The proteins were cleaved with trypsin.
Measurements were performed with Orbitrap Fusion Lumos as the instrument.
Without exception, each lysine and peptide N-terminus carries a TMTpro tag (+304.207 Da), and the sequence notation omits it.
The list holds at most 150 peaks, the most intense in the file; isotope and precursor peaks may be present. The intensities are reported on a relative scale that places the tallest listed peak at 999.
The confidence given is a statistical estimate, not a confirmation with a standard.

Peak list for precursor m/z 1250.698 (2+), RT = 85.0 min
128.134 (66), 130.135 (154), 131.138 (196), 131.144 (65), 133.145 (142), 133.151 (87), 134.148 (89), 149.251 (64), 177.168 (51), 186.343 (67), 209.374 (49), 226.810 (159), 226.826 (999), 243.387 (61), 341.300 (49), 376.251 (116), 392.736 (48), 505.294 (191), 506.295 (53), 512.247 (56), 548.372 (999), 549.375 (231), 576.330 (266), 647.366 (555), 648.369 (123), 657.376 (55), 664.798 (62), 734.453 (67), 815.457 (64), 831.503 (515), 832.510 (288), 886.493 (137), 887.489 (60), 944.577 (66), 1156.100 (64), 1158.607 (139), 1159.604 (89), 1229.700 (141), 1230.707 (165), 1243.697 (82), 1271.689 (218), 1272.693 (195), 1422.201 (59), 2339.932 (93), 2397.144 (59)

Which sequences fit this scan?
AEAAPAATGGGIPGMLPWPK
Probability correct: 99%

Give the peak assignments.
- 128.134: reporter ion
- 130.135: reporter ion
- 131.138: reporter ion
- 131.144: reporter ion
- 133.145: reporter ion
- 133.151: reporter ion
- 134.148: reporter ion
- 376.251: b(1)
- 505.294: b(2)
- 506.295: b(2) iso1
- 548.372: y(2)
- 549.375: y(2) iso1
- 576.330: b(3)
- 647.366: b(4)
- 648.369: b(4) iso1
- 734.453: y(3)
- 815.457: b(6)
- 831.503: y(4)
- 832.510: y(4) iso1
- 886.493: b(7)
- 887.489: b(7) iso1
- 1158.607: b(11)
- 1159.604: b(11) iso1
- 1229.700: y(8)
- 1230.707: y(8) iso1
- 1243.697: a(12)
- 1271.689: b(12)
- 1272.693: b(12) iso1

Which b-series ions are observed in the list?
b1, b2, b3, b4, b6, b7, b11 and b12.

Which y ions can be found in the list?
y2, y3, y4 and y8.

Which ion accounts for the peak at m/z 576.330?
The ion at m/z 576.330 is b(3), corresponding to the first 3 residues (AEA), charge 1+.